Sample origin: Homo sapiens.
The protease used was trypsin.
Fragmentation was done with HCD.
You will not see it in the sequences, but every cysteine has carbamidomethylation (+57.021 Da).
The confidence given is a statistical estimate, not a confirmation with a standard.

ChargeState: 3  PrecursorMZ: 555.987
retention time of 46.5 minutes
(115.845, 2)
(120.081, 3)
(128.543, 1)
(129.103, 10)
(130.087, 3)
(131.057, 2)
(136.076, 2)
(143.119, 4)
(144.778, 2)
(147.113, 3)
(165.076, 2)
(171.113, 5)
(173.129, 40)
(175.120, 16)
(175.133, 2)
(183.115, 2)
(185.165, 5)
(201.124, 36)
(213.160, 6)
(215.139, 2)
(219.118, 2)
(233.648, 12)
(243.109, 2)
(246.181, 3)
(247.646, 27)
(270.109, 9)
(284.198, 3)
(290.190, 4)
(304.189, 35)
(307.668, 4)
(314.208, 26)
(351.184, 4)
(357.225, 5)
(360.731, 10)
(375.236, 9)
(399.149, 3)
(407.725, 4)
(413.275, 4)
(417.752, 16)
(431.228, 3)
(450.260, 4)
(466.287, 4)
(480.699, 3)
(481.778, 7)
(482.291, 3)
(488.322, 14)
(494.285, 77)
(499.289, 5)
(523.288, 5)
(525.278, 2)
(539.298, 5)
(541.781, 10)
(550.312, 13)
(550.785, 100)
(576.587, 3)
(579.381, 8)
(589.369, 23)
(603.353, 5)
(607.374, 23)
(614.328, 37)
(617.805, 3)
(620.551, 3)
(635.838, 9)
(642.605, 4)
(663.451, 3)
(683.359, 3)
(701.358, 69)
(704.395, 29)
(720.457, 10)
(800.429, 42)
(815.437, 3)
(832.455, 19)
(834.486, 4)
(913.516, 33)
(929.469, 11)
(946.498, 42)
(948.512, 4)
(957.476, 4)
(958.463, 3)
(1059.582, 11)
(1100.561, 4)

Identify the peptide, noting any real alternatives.
RVTHLLNQDTLTVR (99%)

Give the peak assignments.
173.13 [int VT-CO] | 175.12 [y1] | 183.12 [int VT-H2O] | 201.12 [int VT] | 215.14 [int TL] | 243.11 [int NQ] | 247.65 [b4++] | 304.19 [b5++] | 314.21 [int LTV] | 357.23 [b3] | 360.73 [b6++] | 375.24 [y3] | 407.73 [y7-H2O++] | 417.75 [b7++] | 466.29 [a4] | 481.78 [b8++] | 488.32 [y4] | 494.29 [b4] | 539.30 [b9++] | 550.31 [precursor-NH3+++] | 589.37 [y5] | 607.37 [b5] | 704.40 [y6] | 720.46 [b6] | 832.46 [y7] | 929.47 [y8-NH3] | 946.50 [y8] | 1059.58 [y9]

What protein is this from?
Kelch-like protein 7 (KLHL7, Q8IXQ5), residues 189 to 202.

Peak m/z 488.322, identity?
m/z 488.322 is y4: the last 4 residues (LTVR), charge 1+.